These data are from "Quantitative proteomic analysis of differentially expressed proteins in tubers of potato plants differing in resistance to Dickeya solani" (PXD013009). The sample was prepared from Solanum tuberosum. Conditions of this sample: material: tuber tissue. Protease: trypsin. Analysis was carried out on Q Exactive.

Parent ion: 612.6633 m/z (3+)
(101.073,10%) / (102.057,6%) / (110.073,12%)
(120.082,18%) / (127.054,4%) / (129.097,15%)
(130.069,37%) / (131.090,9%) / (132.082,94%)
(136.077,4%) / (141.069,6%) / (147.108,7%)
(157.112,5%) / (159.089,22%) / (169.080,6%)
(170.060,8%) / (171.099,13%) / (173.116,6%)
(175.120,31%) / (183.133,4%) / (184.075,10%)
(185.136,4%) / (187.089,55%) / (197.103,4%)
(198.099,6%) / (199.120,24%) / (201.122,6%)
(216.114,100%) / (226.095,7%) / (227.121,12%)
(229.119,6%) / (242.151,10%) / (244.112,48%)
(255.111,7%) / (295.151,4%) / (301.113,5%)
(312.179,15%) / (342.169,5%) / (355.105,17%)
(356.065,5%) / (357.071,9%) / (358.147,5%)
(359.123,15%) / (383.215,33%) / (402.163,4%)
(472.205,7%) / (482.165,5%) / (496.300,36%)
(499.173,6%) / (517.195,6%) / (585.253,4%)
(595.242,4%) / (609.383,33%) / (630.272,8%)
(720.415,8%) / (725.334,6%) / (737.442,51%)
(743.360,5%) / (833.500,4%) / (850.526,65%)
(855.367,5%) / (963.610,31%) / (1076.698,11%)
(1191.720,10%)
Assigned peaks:
175.12: y1
312.18: y2
383.22: y3
496.30: y4
609.38: y5
737.44: y6
850.53: y7
963.61: y8
1076.70: y9
1191.72: y10
244.11: b2
295.15: y2-NH3
720.42: y6-NH3
833.50: y7-NH3
226.10: b2-H2O
855.37: b8-H2O
216.11: a2
201.12: internal DL-CO
229.12: internal DL
242.15: internal IQ
359.12: internal NED
402.16: internal GTNE
472.21: internal NEDL
110.07: imm H
Peptide: GWGTNEDLIIQILAHR
Est. probability: 0.99
Next best: n/a
Modified residues: none
Chemical formula: C82H130N24O24
Mass error: -0.5 ppm
Matched intensity: 53%
Cleavages seen: 11 of 15
Precursor neutral mass: 1834.968 Da
Residues the ladder does not order: G1-W2, G3-E6